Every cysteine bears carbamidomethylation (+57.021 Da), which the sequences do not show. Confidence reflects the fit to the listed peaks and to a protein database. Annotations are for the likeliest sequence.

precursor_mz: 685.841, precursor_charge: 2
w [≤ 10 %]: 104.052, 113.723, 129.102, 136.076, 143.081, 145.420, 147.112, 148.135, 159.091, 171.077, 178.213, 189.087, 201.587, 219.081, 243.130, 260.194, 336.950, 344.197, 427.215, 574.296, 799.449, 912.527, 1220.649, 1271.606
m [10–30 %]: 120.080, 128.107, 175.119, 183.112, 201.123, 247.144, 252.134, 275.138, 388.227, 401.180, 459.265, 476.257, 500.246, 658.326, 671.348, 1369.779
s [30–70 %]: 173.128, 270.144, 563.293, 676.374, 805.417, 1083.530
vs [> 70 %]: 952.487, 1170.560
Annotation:
- 175.119: y1
- 476.257: y4
- 563.293: y5
- 676.374: y6
- 805.417: y7
- 952.487: y8
- 1083.530: y9
- 1170.560: y10
- 1271.606: y11
- 201.123: b2
- 183.112: b2-H2O
- 270.144: b3-H2O
- 401.180: b4-H2O
- 173.128: a2
- 171.077: internal-TS-H2O
- 189.087: internal-TS
- 219.081: internal-SM
- 104.052: imm(M)
- 120.080: imm(F)
Match: VTSMFELSGPFR
Estimated confidence: 99%
Could also be: none found
Formula: C62H95N15O18S | Intensity explained: 70% | Bond coverage: 9 of 11 | Observed mass: 1369.667 Da

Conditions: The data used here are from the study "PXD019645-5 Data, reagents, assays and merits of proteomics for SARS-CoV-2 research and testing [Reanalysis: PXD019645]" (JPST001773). Proteins were cut into peptides with trypsin. Instrument used: Orbitrap Fusion Lumos.